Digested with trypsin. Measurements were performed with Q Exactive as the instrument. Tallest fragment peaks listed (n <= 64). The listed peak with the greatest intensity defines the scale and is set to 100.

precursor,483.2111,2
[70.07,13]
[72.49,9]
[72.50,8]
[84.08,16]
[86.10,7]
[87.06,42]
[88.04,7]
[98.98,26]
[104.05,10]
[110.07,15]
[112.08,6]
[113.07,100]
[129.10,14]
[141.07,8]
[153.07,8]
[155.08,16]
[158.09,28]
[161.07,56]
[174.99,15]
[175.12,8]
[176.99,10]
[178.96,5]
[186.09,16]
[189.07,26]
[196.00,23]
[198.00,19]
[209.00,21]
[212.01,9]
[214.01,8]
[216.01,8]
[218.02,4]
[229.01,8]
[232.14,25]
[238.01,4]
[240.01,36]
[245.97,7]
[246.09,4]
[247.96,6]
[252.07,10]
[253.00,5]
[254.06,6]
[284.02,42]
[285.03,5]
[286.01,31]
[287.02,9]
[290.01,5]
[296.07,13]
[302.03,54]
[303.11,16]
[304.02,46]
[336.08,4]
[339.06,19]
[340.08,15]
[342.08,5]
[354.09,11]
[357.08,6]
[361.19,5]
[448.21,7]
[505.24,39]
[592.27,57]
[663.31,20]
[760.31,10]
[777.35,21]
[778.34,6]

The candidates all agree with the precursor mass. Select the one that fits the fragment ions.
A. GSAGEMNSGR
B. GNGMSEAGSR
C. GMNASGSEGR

Answer: C

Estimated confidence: 99%
Identified fragments:
- 175.12: y1
- 232.14: y2
- 361.19: y3
- 448.21: y4
- 505.24: y5
- 592.27: y6
- 663.31: y7
- 777.35: y8
- 189.07: b2
- 303.11: b3
- 158.09: y1-NH3
- 161.07: a2
- 87.06: imm(N)
- 104.05: imm(M)